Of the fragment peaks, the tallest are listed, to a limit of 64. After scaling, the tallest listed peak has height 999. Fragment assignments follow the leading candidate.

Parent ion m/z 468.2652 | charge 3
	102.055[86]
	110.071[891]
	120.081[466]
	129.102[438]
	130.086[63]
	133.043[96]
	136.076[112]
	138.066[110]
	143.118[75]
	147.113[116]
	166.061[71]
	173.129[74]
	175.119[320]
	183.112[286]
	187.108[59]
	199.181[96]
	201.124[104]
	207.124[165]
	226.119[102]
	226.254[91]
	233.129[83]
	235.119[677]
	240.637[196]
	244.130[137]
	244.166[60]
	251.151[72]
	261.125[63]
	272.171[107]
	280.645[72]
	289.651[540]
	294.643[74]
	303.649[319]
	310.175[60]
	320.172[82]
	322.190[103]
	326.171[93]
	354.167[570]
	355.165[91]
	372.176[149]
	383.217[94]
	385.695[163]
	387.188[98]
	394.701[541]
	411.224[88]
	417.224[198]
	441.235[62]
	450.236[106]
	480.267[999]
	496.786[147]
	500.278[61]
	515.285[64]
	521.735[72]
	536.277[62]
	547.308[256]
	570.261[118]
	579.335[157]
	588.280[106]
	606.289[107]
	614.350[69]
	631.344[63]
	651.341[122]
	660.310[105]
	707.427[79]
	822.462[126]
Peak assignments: 175.12 = y1, 383.22 = y3, 480.27 = y4, 240.64 = y4 2+, 579.34 = y5, 707.43 = y6, 822.46 = y7, 496.79 = y9 2+, 547.31 = y10 2+, 310.18 = b3, 411.22 = b4, 450.24 = b5-H2O, 183.11 = a2, 387.19 = int. TGLD, 110.07 = imm(H)
Proposed peptide: (-17.03)-QVVTGLDKVPAHR
Chance of being right: 99%
Other candidates: nothing close
Precursor mass error: +0.7 ppm
Explained intensity: 34%
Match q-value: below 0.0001
Order not fixed by the main ion series: Q1-V3, G5-L6, A11-H12

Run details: The digesting enzyme was trypsin. The experiment used Orbitrap Exploris 480 as its mass spectrometer.